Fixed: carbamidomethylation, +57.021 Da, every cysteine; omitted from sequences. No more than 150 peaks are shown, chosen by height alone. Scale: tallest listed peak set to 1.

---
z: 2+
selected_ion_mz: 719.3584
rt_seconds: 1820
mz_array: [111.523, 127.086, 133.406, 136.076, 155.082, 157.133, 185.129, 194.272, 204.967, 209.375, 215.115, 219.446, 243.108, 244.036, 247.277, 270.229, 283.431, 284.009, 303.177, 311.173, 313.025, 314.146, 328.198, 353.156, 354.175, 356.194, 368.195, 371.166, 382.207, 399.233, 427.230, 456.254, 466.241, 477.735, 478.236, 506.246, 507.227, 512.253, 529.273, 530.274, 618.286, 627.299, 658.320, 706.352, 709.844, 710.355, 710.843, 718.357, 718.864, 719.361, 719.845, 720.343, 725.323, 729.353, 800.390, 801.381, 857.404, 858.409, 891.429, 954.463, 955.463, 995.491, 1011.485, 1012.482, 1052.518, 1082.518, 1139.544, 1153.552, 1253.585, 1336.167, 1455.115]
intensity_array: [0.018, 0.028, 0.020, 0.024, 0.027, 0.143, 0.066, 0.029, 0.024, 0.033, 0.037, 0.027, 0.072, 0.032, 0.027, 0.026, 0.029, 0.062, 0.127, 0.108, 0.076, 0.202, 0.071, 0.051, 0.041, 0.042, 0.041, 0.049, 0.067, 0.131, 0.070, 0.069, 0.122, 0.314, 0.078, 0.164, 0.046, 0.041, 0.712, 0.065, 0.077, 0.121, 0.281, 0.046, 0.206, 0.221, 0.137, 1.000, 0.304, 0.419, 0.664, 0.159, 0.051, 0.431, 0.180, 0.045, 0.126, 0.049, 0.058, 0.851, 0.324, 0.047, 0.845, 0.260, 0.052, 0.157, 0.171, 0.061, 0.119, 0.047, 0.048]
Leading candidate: ALGGGAGPGAAEPEQR
Confidence in the match: 99%
Intensity explained: 63% | Cleavages seen: 11 of 15 | Protein match: Taperin (TPRN, Q4KMQ1) | Residues: 32-47 | Neutral mass: 1436.702 Da
Fragment ions: 127.086 is int GP-CO | 155.082 is int GP | 157.133 is a2 | 185.129 is b2 | 243.108 is int GGGA | 303.177 is y2 | 328.198 is a5 | 356.194 is b5 | 399.233 is a6 | 427.230 is b6 | 466.241 is b7-H2O | 477.735 is y9(2+) | 478.236 is y9(2+) M+1 | 506.246 is y10(2+) | 529.273 is y4 | 530.274 is y4 M+1 | 618.286 is y14-H2O(2+) | 627.299 is y14(2+) | 658.320 is y5 | 710.355 is prec-H2O(2+) | 719.361 is prec(2+) | 729.353 is y6 | 800.390 is y7 | 857.404 is y8 | 858.409 is y8 M+1 | 891.429 is b12-H2O | 954.463 is y9 | 955.463 is y9 M+1 | 1011.485 is y10 | 1012.482 is y10 M+1 | 1082.518 is y11 | 1139.544 is y12 | 1253.585 is y14

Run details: Sample organism: Homo sapiens. Fragmentation: HCD.